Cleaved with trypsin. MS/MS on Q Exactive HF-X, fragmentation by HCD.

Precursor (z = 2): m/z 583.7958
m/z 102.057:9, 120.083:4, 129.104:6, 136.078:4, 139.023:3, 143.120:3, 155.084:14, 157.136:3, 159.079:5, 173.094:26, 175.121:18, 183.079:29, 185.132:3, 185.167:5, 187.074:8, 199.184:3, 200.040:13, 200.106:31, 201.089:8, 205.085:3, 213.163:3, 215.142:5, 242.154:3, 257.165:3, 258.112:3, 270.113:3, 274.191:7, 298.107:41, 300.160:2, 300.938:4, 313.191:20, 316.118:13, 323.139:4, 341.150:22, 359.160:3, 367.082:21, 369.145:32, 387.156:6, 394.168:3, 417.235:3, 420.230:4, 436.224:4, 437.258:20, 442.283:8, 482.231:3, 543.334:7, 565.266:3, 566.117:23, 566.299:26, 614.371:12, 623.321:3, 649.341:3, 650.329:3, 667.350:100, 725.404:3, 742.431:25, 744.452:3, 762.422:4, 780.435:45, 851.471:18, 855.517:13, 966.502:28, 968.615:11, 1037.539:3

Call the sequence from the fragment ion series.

At charge 2+, a precursor m/z of 583.7958 gives a neutral mass of 1165.577 Da.

y series read C-terminus first; origin at water plus a proton (19.018):
y1 175.121: +156.103 = R
y2 274.191: +99.070 = V
y3 437.258: +163.067 = Y
y4 566.299: +129.041 = E
y5 667.350: +101.051 = T
y6 780.435: +113.085 = L/I
y7 851.471: +71.036 = A
y8 966.502: +115.031 = D
y9 1037.539: +71.037 = A
Whole peptide (MH+) minus the last y ion: 129.05 = E

Series: b; read from: N-terminus; start: a proton (1.007):
b2 201.089: +200.082 = a mass that would fit A + E
b3 316.118: +115.029 = D
b4 387.156: +71.038 = A

Matched to EADALTEYVR, 1165.562 Da calc. Caveat: nothing in these steps tells L from I.

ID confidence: 0.99
Peaks accounted for: 102.057 [a1], 136.078 [imm. Y], 157.136 [internal AL-CO], 159.079 [internal AD-CO], 173.094 [a2], 175.121 [y1], 183.079 [b2-H2O], 185.132 [internal AL], 187.074 [internal AD], 201.089 [b2], 215.142 [internal LT], 257.165 [y2-NH3], 258.112 [internal ADA], 274.191 [y2], 298.107 [b3-H2O], 300.160 [internal DAL], 316.118 [b3], 359.160 [a4], 369.145 [b4-H2O], 387.156 [b4], 394.168 [internal TEY], 417.235 [y7-H2O(2+)], 420.230 [y3-NH3], 437.258 [y3], 482.231 [b5-H2O], 566.299 [y4], 649.341 [y5-H2O], 650.329 [y5-NH3], 667.350 [y5], 762.422 [y6-H2O], 780.435 [y6], 851.471 [y7], 966.502 [y8], 1037.539 [y9]